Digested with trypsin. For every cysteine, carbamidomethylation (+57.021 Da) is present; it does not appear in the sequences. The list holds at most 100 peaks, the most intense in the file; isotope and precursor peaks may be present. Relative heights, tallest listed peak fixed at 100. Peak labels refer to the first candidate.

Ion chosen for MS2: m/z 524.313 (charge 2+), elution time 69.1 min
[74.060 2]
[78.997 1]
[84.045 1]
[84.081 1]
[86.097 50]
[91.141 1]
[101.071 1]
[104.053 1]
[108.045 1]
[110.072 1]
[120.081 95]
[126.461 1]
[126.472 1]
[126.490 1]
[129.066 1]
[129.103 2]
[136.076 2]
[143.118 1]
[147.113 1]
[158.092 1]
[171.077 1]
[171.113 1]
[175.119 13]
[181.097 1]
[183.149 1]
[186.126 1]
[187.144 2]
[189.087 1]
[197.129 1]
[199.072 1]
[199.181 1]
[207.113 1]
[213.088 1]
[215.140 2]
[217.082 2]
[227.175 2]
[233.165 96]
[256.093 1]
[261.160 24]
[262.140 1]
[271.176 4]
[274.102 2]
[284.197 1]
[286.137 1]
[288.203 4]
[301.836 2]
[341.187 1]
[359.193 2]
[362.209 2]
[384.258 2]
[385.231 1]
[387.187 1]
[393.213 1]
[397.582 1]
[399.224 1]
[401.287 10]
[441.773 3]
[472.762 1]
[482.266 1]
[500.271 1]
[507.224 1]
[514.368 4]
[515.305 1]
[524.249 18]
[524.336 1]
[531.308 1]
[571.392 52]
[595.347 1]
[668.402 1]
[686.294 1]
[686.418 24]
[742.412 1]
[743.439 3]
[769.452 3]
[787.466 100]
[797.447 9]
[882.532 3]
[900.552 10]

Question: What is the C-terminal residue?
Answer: The residue is arginine (R).

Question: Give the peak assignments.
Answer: 74.060 -> imm. T, 86.097 -> imm. L/I, 120.081 -> imm. F, 143.118 -> GL-CO internal, 158.092 -> y(1)-NH3, 171.113 -> GL internal, 175.119 -> y(1), 187.144 -> LT-CO internal, 189.087 -> TD-CO internal, 197.129 -> LT-H2O internal, 199.072 -> TD-H2O internal, 199.181 -> LL-CO internal, 215.140 -> LT internal, 217.082 -> TD internal, 227.175 -> LL internal, 233.165 -> a(2), 256.093 -> TDG-H2O internal, 261.160 -> b(2), 271.176 -> y(2)-NH3, 274.102 -> TDG internal, 284.197 -> GLL internal, 286.137 -> DGL internal, 288.203 -> y(2), 362.209 -> b(3), 384.258 -> y(3)-NH3, 385.231 -> y(7)-H2O^2+, 387.187 -> LTDG internal, 399.224 -> DGLL internal, 401.287 -> y(3), 441.773 -> y(8)-H2O^2+, 514.368 -> y(4), 515.305 -> precursor-H2O^2+, 571.392 -> y(5), 668.402 -> y(6)-H2O, 686.418 -> y(6), 742.412 -> b(7)-H2O, 769.452 -> y(7)-H2O, 787.466 -> y(7), 882.532 -> y(8)-H2O, 900.552 -> y(8)

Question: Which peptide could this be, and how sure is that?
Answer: FLTDGLLIR - 99%

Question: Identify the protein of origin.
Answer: RNA helicase (SMACR_06726, A0A8S8ZT59), residues 118 to 126.

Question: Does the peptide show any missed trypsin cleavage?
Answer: It has none.

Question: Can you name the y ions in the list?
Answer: y1, y2, y3, y4, y5, y6, y7 and y8.

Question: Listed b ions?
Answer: b2 and b3.